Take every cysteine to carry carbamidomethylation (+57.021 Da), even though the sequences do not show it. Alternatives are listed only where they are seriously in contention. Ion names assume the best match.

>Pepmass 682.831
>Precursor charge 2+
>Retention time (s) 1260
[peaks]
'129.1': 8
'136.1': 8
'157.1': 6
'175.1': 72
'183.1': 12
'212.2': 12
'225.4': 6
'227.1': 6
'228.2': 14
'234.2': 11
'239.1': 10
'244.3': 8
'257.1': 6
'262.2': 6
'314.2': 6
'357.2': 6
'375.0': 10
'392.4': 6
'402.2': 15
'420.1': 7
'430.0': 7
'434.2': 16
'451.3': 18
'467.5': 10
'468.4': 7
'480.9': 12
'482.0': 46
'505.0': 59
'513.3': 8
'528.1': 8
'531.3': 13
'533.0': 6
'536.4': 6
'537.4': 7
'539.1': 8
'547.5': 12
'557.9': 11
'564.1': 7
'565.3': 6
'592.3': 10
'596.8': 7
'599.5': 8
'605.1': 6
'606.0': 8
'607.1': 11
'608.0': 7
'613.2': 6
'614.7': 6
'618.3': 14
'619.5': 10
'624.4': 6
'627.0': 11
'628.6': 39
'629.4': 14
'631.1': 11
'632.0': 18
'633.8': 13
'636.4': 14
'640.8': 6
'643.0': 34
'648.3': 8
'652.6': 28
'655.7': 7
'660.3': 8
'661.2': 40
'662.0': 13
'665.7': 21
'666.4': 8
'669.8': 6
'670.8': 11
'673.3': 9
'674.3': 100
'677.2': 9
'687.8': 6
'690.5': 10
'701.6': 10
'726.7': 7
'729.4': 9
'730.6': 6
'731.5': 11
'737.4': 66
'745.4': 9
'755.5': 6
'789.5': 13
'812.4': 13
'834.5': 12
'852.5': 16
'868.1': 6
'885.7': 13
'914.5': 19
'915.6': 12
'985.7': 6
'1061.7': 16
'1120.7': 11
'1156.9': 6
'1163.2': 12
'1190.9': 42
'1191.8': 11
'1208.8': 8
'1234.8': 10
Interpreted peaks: 175.1: y1 +R, 451.3: y3 +FE, 636.4: y5 +GQ, 737.4: y6 +T, 852.5: y7 +D, 505.0: y8^2 +R, 228.2: b2 +IN, 357.2: b3 +E, 513.3: b4 +R, 628.6: b5 +D, 729.4: b6 +T, 914.5: b8 +GQ, 1061.7: b9 +F, 531.3: b9^2, 674.3: p-H2O^2, 629.4: b5 M+1, 915.6: b8 M+1
Candidate peptides: {"INERDTGQFER": 0.99}
PTMs: none | Formula: C56H89N19O21 | Monoisotopic mass: 1363.6480 Da | Intensity explained: 35%

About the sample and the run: The sample analysed here came from Methylorubrum extorquens PA1. Sample details: strain: PA1; material: bacterial cells. Peptides were generated by digestion with trypsin. The peptide ions were fragmented by HCD; the mass spectrometer was Orbitrap Fusion. Fragments were measured at unit resolution, so match them within 0.5 m/z.